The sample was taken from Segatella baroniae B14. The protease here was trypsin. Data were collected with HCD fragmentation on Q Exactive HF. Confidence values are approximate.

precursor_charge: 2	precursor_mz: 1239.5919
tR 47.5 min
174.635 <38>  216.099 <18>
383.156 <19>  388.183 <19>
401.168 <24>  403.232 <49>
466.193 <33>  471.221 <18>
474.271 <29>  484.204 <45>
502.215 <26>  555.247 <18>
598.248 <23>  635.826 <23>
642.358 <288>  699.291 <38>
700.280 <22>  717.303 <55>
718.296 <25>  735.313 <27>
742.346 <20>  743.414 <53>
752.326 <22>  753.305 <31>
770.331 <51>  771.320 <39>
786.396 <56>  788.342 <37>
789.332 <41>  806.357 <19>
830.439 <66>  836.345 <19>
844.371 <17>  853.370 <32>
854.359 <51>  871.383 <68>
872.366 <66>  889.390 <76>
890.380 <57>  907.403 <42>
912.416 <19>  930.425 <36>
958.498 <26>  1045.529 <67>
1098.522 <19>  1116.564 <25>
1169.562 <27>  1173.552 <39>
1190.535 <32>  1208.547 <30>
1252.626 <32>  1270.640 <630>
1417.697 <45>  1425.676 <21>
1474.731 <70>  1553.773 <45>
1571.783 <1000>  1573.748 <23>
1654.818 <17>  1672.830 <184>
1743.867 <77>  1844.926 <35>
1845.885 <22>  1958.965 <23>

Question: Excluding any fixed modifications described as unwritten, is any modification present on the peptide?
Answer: No modification to report.

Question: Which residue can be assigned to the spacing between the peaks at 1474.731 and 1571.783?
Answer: The residue mass of proline (P) is 97.053, which matches the gap of 97.052.

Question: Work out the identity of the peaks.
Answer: 403.232 (y4), 474.271 (y5), 642.358 (y7), 743.414 (y8), 830.439 (y9), 958.498 (y10), 1045.529 (y11), 1116.564 (y12), 1270.640 (y14), 635.826 (y14^2+), 1417.697 (y15), 1474.731 (y16), 1571.783 (y17), 786.396 (y17^2+), 1672.830 (y18), 1743.867 (y19), 1844.926 (y20), 1958.965 (y21), 735.313 (b7), 806.357 (b8), 907.403 (b9), 1208.547 (b12), 1252.626 (y14-18), 1553.773 (y17-18), 1654.818 (y18-18), 401.168 (b4-18), 502.215 (b5-18), 717.303 (b7-18), 718.296 (b7-17), 788.342 (b8-18), 789.332 (b8-17), 889.390 (b9-18), 890.380 (b9-17), 1190.535 (b12-18), 216.099 (internal TN), 388.183 (internal TNTA)

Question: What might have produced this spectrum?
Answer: ESTTTNTATPGFPGASQSTPAAGAQK (prob. 0.99)

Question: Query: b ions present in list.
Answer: b7, b8, b9 and b12.

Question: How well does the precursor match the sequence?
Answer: Theory gives m/z 1239.5908; the error is then +0.9 ppm.

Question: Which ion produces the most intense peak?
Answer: The peak at m/z 1571.783 is the ion y17, which here means the last 17 residues (PGFPGASQSTPAAGAQK), charge 1+.